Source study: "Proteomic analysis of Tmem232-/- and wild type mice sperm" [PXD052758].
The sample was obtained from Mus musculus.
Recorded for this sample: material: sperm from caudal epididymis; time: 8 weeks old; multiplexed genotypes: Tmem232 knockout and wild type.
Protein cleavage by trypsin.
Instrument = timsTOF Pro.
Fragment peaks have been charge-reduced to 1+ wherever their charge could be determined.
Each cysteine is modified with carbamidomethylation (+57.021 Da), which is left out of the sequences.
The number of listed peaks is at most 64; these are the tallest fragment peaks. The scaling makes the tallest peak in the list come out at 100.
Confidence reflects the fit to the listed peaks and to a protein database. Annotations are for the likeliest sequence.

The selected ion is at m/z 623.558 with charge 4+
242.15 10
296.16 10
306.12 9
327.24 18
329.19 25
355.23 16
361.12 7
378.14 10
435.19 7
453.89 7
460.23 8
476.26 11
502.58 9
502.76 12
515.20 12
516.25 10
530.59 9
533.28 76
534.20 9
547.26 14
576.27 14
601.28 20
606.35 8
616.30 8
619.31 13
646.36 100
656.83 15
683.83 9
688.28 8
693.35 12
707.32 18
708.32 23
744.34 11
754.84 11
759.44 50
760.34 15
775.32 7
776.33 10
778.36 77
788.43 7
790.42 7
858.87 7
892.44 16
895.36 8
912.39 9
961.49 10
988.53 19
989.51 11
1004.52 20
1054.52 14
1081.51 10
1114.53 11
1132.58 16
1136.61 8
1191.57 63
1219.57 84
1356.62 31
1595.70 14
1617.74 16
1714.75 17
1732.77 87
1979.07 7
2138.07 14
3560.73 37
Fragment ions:
y4+ 476.26
y5+ 533.28
y6+ 646.36
y7+ 759.44
y9+ 988.53
y14++ 790.42
y19+ 2138.07
b8+ 912.39
b11+ 1219.57
b12+ 1356.62
b14+ 1617.74
b15+ 1732.77
y5-NH3+ 516.25
b8-NH3+ 895.36
b11-H2O++ 601.28
b15-H2O+ 1714.75
a11+ 1191.57
precursor-NH3++++ 619.31
First choice: HSEDTADRPPLHFNDLLGFGPR
Certainty: 90%
PTMs: none
Molecular formula: C110H163N33O34
Monoisotopic mass: 2490.2040 Da
Bond coverage: 10 of 21
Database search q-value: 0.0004
Source protein: Cytochrome P450 (Cyp2d22, Q9JKY7)
Protein positions: 97-118
Taxon: Mus musculus
Observed mass: 2490.203 Da